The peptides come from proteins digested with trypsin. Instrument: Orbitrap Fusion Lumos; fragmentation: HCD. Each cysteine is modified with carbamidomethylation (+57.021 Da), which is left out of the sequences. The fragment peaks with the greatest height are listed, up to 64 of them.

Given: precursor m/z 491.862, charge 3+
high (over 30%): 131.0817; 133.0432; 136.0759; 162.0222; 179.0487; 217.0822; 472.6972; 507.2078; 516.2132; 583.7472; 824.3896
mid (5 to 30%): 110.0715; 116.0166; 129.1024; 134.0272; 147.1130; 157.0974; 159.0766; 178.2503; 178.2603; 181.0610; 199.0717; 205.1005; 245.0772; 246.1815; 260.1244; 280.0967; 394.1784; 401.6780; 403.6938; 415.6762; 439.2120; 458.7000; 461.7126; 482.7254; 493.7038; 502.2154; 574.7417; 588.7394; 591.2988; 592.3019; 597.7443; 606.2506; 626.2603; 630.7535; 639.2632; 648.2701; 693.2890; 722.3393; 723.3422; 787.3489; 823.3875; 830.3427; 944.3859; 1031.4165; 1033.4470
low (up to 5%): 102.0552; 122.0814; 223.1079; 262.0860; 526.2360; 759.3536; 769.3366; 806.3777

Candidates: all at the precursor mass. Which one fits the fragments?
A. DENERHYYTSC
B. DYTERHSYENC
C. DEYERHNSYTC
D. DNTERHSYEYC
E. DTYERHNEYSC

Option: C; peptide: DEYERHNSYTC.

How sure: 0.99
Explained peaks: 102.0552 [immonium E], 110.0715 [immonium H], 133.0432 [immonium C(cam)], 136.0759 [immonium Y], 179.0487 [y1], 217.0822 [a2], 245.0772 [b2], 262.0860 [y2-H2O], 280.0967 [y2], 415.6762 [b6++], 472.6972 [b7++], 507.2078 [b8-H2O++], 516.2132 [b8++], 588.7394 [b9-H2O++], 597.7443 [b9++], 606.2506 [y9-H2O++], 639.2632 [b10-H2O++], 648.2701 [b10++], 693.2890 [b5], 830.3427 [b6], 944.3859 [b7], 1031.4165 [b8]